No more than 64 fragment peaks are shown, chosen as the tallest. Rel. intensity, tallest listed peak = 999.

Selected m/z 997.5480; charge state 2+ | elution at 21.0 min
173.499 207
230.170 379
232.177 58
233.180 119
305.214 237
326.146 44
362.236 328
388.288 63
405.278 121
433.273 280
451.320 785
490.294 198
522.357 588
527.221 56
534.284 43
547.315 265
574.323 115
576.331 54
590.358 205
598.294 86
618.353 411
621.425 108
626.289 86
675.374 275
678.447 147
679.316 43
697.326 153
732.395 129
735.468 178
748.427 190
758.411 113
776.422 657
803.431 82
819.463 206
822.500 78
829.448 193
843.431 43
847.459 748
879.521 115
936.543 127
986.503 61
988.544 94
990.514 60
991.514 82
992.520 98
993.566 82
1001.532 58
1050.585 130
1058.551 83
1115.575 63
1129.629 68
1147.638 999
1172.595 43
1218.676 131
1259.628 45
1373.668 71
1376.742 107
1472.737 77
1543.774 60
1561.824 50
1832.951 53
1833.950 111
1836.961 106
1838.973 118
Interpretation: [TMTpro]-GAGGAGTAPGGGGSGGVAK[TMTpro]
Estimated confidence: 99%
Modifications: a TMTpro tag on the N-terminus and a TMTpro tag on K19
Calculated monoisotopic mass: 1993.0838 Da
Mass error: -1.2 ppm
Explained intensity: 79%
Cleavages seen: 18 of 18
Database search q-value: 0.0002
Protein match: Src homology 2 domain containing F (Shf, F1M4K0)
Protein positions: 31-49
Species: Rattus norvegicus
Observed mass: 1993.081 Da
Marked peaks:
tag ion 305.214
PGGGG internal 326.146
b1 362.236
a2 405.278
b2 433.273
y1 451.320
b3 490.294
y2 522.357
b4 547.315
y11^2 574.323
a5 590.358
b5 618.353
y3 621.425
b6 675.374
y4 678.447
y5 735.468
a7 748.427
b7-18 758.411
b7 776.422
a8 819.463
y6 822.500
b8-18 829.448
b8 847.459
y7 879.521
y8 936.543
p-18^2 988.544
y9 993.566
b10 1001.532
y10 1050.585
b11 1058.551
b12 1115.575
y11-18 1129.629
y11 1147.638
b13 1172.595
y12 1218.676
b14 1259.628
b16 1373.668
y14 1376.742
b17 1472.737
b18 1543.774
y17 1561.824

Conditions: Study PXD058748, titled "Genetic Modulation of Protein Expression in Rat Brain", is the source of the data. The sample under study is from Rattus norvegicus. Conditions of this sample: material: whole brain. For digestion, trypsin was used. Mass spectrometer Orbitrap Fusion, fragmentation HCD.